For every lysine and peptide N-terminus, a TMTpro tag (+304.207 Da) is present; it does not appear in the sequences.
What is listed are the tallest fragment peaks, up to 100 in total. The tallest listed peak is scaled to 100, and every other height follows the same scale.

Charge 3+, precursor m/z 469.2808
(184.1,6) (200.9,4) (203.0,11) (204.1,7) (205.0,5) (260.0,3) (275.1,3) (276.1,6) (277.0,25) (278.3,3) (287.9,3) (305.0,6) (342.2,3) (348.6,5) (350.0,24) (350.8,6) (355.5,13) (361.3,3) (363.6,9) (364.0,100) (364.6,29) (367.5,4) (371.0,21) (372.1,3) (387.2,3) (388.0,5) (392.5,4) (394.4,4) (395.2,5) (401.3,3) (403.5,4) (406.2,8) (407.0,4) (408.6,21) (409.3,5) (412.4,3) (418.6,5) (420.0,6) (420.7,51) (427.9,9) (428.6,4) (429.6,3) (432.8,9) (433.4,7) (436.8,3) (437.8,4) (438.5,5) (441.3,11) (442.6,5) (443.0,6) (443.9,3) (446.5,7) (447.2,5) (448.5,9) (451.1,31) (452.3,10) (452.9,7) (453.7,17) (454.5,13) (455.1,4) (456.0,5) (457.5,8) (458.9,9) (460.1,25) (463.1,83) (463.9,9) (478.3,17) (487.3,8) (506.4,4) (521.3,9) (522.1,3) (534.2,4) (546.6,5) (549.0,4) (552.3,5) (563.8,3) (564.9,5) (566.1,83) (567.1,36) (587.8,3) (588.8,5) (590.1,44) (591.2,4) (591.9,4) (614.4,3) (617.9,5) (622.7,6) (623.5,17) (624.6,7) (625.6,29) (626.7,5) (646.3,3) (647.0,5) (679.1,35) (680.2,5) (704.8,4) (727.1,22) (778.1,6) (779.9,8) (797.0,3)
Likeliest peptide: GLDHLDK, probability 0.75
Marked peaks:
451.1 → y1
566.1 → y2
679.1 → y3
408.6 → y4^2+
590.1 → b3
727.1 → b4
364.0 → b4^2+
420.7 → b5^2+
478.3 → b6^2+
463.1 → prec-18^3+
452.3 → y1 isotope
567.1 → y2 isotope
591.2 → b3 isotope
680.2 → y3 isotope

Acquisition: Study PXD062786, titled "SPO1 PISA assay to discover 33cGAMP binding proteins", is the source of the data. The sample under study is from Bacillus phage SPO1. Recorded for this sample: material: phage-infected cell lysate; extract: soluble protein after heat treatment (PISA); multiplexed conditions: buffer control, 3′3′-cGAMP 200 µM, 3′3′-cGG 200 µM; heat gradient 48–58 °C. Proteins were proteolysed with trypsin. Recorded with CID fragmentation (instrument: Orbitrap Eclipse). Fragment masses are of low resolution, good to about 0.5 m/z.